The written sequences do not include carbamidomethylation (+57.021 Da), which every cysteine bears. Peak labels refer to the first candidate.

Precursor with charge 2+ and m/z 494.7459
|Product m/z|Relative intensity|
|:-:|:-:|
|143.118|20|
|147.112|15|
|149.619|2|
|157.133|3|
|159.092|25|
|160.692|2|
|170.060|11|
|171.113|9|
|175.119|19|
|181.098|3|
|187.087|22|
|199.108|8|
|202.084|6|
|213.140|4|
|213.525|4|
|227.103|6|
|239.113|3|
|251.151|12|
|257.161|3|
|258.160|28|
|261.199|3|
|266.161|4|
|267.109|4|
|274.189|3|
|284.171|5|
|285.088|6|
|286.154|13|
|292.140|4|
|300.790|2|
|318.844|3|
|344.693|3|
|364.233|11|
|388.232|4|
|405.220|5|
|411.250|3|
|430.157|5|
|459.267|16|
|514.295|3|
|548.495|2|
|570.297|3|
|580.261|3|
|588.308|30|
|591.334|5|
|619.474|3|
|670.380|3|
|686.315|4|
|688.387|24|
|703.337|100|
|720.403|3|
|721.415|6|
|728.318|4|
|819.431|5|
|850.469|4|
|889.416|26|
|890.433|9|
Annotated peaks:
y1: 175.119
y2: 274.189
y3: 388.232
y4: 459.267
y5: 588.308
y6: 703.337
y7: 889.416
b2: 286.154
y2-NH3: 257.161
y5-H2O: 570.297
y6-NH3: 686.315
a2: 258.160
int. DEAN: 430.157
imm. W: 159.092
Candidate peptides: {"VWDEANVR": "confident, 99%"}
PTMs: none | Chemical formula: C43H65N13O14 | Calculated mass: 987.4774 Da | Precursor error: -0.1 ppm | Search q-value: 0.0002 | Protein: Serine dehydratase-like (Sdsl, A0A6N3IN21) | Position in protein: 119-126 | Protein's organism: Rattus norvegicus | Order not fixed by the main ion series: none

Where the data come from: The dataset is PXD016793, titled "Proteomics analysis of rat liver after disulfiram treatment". The sample was taken from Rattus norvegicus. Conditions of this sample: strain: Sprague-Dawley; material: liver; treatment: none (standard diet alone); dose: 0 mg/kg body weight; medium: standard diet; time: 12 weeks. Proteolysis: trypsin. How were the spectra acquired? On Q Exactive, using HCD.